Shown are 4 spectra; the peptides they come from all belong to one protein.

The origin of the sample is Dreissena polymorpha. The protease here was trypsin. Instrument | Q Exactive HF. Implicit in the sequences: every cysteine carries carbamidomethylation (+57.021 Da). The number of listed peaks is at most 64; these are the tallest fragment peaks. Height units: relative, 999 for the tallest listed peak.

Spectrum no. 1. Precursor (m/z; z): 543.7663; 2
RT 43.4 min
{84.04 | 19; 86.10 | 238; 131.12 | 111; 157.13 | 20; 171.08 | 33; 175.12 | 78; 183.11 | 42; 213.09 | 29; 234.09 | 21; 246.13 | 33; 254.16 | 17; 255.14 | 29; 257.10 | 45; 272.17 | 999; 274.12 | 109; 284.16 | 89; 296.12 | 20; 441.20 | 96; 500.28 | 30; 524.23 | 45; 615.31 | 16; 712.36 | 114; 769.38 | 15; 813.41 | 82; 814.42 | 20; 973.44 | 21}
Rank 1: ICTPDIDPR (very strong, 99%)
Assignments:
175.12 y1
272.17 y2
500.28 y4
615.31 y5
712.36 y6
813.41 y7
973.44 y8
274.12 b2
254.16 y2-H2O
255.14 y2-NH3
246.13 a2
213.09 int(PD)
441.20 int(PDID)
86.10 immonium L/I

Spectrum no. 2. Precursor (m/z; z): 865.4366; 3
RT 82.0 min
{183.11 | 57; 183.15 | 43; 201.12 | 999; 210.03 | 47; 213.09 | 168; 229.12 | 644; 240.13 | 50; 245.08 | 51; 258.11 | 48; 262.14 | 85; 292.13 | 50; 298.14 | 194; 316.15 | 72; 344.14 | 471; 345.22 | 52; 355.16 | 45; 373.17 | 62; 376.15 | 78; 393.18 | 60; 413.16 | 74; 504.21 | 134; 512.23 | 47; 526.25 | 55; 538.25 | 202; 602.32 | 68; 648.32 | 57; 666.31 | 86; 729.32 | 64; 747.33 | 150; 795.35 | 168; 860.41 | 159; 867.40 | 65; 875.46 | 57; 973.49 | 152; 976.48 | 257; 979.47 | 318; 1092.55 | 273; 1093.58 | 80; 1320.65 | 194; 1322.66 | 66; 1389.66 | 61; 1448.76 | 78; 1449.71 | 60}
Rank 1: DLDLSVPDYQKDIILAEQFEDK (very strong, 99%)
Assignments:
262.14 y2
538.25 y4
666.31 y5
795.35 y6
979.47 y8
1092.55 y9
1320.65 y11
1448.76 y12
976.48 y16++
229.12 b2
344.14 b3
1389.66 b12
373.17 y3-H2O
526.25 b5-H2O
201.12 a2
316.15 a3
213.09 int(PD)
245.08 int(ED)
258.11 int(EQ)
292.13 int(YQ)
376.15 int(PDY)
504.21 int(PDYQ)
747.33 int(PDYQKD)

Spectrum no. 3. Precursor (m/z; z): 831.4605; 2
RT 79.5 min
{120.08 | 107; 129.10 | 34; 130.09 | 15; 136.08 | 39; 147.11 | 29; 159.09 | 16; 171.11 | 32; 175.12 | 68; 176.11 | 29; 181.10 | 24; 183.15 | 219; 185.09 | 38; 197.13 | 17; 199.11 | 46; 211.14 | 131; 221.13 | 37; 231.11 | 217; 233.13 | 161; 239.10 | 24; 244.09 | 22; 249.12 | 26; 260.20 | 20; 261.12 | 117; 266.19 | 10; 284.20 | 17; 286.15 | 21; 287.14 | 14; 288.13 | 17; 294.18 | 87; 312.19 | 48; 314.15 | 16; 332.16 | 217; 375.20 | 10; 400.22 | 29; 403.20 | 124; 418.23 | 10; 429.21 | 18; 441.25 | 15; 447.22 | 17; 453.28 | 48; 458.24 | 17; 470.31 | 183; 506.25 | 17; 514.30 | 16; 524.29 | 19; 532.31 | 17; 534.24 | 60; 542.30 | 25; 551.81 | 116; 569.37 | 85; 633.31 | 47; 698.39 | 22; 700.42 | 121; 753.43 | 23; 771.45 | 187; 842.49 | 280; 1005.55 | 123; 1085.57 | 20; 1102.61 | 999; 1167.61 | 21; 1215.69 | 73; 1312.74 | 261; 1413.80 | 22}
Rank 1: FTTPLPYAAMVPVVR (very strong, 99%)
Assignments:
175.12 y1
470.31 y4
569.37 y5
700.42 y6
771.45 y7
842.49 y8
1005.55 y9
1102.61 y10
551.81 y10++
1215.69 y11
1312.74 y12
1413.80 y13
249.12 b2
447.22 b4
453.28 y4-NH3
698.39 y13-H2O++
231.11 b2-H2O
332.16 b3-H2O
429.21 b4-H2O
542.30 b5-H2O
221.13 a2
171.11 int(TP-CO)
181.10 int(TP-H2O)
183.15 int(PL-CO)
197.13 int(VP)
199.11 int(TP)
211.14 int(PL)
233.13 int(PY-CO)
261.12 int(PY)
294.18 int(TPL-H2O)
312.19 int(TPL)
403.20 int(PYAA)
534.24 int(PYAAM)
633.31 int(PYAAMV)
120.08 immonium F
136.08 immonium Y

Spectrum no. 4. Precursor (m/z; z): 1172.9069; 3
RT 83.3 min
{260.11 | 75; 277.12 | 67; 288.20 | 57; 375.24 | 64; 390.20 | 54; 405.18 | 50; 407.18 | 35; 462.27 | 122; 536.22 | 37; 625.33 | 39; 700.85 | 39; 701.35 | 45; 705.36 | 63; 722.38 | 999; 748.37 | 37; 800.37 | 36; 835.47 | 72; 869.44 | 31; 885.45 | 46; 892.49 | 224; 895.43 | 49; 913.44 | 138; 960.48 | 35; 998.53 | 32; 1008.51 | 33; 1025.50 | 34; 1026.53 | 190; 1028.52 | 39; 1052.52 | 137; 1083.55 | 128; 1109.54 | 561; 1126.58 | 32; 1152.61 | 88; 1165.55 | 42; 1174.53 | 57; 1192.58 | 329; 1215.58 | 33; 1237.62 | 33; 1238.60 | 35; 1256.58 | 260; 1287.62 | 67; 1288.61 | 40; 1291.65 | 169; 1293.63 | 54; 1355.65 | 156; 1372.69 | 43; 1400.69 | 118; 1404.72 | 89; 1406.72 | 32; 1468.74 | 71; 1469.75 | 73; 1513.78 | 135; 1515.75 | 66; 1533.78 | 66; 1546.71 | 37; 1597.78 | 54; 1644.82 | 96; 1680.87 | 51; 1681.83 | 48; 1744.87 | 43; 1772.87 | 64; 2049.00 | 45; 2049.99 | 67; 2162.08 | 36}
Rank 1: LLTTESMHIGPGYIMQFELVM[+15.9949]GCGLPYSSLR (very strong, 99%)
Assignments:
288.20 y2
375.24 y3
462.27 y4
625.33 y5
722.38 y6
835.47 y7
892.49 y8
1052.52 y9
1109.54 y10
1256.58 y11
1355.65 y12
1468.74 y13
1597.78 y14
1744.87 y15
913.44 b8
1026.53 b9
1083.55 b10
1237.62 b12
1400.69 b13
700.85 b13++
1513.78 b14
1644.82 b15
1772.87 b16
960.48 b17++
2049.00 b18
2162.08 b19
705.36 y6-NH3
1192.58 y11-CH4SO
1291.65 y12-CH4SO
1533.78 y14-CH4SO
1293.63 y23-H2O++
895.43 b8-H2O
1008.51 b9-H2O
885.45 a8
998.53 a9
1372.69 a13
260.11 int(MQ)
277.12 int(FE)
390.20 int(FEL)
405.18 int(QFE)
407.18 int(MQF)
536.22 int(MQFE)
701.35 b13++ isotope
1469.75 y13 isotope

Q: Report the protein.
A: Reelin (DPMN_004902, A0A9D4RW06).

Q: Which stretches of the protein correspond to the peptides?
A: DLDLSVPDYQKDIILAEQFEDK (515-536), ICTPDIDPR (572-580), FTTPLPYAAMVPVVR (751-765), LLTTESMHIGPGYIMQFELVMGCGLPYSSLR (1028-1058).

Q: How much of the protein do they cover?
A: Covered: 77 of 1178 residues = 7%.